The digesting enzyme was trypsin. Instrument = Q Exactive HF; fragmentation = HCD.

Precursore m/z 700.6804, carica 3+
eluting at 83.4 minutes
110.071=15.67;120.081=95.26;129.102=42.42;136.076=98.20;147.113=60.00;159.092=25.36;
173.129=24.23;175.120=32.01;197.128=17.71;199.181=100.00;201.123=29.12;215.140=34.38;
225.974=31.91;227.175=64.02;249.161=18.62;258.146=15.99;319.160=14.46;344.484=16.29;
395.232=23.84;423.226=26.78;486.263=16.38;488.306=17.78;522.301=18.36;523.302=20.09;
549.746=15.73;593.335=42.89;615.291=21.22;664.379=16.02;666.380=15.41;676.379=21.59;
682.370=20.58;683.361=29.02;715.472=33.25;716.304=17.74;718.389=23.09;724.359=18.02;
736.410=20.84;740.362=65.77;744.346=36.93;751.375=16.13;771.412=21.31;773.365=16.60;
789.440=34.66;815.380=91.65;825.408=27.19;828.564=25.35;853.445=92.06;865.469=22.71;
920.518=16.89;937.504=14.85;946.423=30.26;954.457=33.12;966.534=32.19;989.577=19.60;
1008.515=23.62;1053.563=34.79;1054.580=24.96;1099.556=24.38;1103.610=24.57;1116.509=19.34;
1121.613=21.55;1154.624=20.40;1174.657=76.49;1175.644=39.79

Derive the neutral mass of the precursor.
From (m/z − 1.00728) × 3 we get 2099.019 Da.

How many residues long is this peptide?
It has 19 residues.

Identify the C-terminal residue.
K, lysine.

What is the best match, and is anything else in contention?
VPSTETEAMTSLLM[+15.9949]GLFEK
Conf.: confident, 99%

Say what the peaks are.
147.113	y1
423.226	y3
593.335	y5
740.362	y6
853.445	y7
966.534	y8
1053.563	y9
1154.624	y10
197.128	b2
615.291	b6
744.346	b7
815.380	b8
946.423	b9
129.102	y1-H2O
258.146	y2-H2O
1116.509	b11-H2O
120.081	Imm-F

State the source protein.
Rab GDP dissociation inhibitor (LOC118300425, A0A8D3C1X4), residues 151 to 169.